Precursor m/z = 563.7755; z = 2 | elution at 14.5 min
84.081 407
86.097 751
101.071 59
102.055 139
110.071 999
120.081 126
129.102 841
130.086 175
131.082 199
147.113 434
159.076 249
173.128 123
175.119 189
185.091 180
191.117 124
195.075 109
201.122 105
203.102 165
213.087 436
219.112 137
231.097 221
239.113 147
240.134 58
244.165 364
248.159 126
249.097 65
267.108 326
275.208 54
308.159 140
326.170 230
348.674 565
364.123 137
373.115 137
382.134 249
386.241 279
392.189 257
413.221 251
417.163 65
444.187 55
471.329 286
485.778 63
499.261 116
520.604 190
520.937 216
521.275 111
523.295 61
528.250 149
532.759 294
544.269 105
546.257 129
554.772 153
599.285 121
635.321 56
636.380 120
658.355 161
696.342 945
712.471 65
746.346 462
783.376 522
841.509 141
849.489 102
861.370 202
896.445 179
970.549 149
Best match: ETLSPADHTR
Chance of being right: 99%
Chemical formula: C46H75N15O18
Explained intensity: 47%
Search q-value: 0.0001
Protein match: Delta-1-pyrroline-5-carboxylate synthase (100120123, A0A7M7J0B5)
Protein positions: 133-142
Measured neutral mass: 1125.536 Da
Order not fixed by the main ion series: H8-T9
Labelled peaks: 86.097: immonium L/I; 102.055: a1; 110.071: immonium H; 173.128: LS-28 internal; 175.119: y1; 185.091: SP internal; 201.122: LS internal; 203.102: a2; 213.087: b2-18; 231.097: b2; 239.113: HT internal; 326.170: b3-18; 348.674: y6^2; 392.189: y7^2; 413.221: y3; 499.261: y9^2; 528.250: y4; 554.772: precursor-18^2; 599.285: y5; 696.342: y6; 783.376: y7; 896.445: y8
Probable co-eluting peptide: EM[Oxidation]NVIHPAAK (2+, m/z 563.29): 147.113: y1; 386.241: y4; 523.295: y5; 636.380: y6; 849.489: y8

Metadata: This sample is of Nasonia vitripennis origin. Cleaved with trypsin. Acquired on Q Exactive HF.